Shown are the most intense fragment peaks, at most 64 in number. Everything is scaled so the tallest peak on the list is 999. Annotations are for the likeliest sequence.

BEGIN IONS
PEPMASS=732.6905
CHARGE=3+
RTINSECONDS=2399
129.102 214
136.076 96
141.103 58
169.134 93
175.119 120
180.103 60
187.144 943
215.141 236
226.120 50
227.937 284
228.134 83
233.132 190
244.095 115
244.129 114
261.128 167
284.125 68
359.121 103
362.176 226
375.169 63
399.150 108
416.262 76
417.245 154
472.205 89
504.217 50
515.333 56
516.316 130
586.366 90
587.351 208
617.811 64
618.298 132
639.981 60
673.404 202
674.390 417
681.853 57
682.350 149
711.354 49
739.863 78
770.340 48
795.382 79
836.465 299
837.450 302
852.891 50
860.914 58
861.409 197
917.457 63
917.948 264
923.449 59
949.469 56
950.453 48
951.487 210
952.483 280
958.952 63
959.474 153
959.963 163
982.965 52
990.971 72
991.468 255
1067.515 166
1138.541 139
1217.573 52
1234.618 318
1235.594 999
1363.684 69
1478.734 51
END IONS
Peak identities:
  175.119 y1
  417.245 y3
  516.316 y4
  587.351 y5
  674.390 y6
  837.450 y7
  952.483 y8
  1067.515 y9
  1138.541 y10
  1235.594 y11
  618.298 y11^2
  1363.684 y12
  682.350 y12^2
  1478.734 y13
  739.863 y13^2
  861.409 y15^2
  917.948 y16^2
  991.468 y17^2
  215.141 b2
  362.176 b3
  1217.573 y11-18
  795.382 y14-18^2
  852.891 y15-17^2
  982.965 y17-17^2
  187.144 a2
  711.354 p-64^3
  228.134 int. LN
  233.132 int. LM(+15.99)-28
  244.095 int. NE
  244.129 int. DK
  261.128 int. LM(+15.99)
  284.125 int. PAD
  359.121 int. NED
  375.169 int. M(+15.99)LN
  399.150 int. PADD
  472.205 int. LNED
  504.217 int. M(+15.99)LNE
  136.076 imm Y
Peptide: TLM(+15.99)LNEDKPADDYSAVLQ(+0.98)R
Reliability: strong
Calculated monoisotopic mass: 2195.0416 Da | Precursor mass error: +3.7 ppm | Intensity explained: 70% | Backbone bonds with an ion: 15 of 18 | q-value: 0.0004 | Residues whose order the peaks leave open: T1-L2, N5-E6, L17-Q18

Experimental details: Species listed for the study: Mus musculus and Heterocephalus glaber. Experimental condition: extract: in-gel tryptic digest. Protein digestion was performed with trypsin. Precursors were fragmented using HCD; instrument: Orbitrap Exploris 480.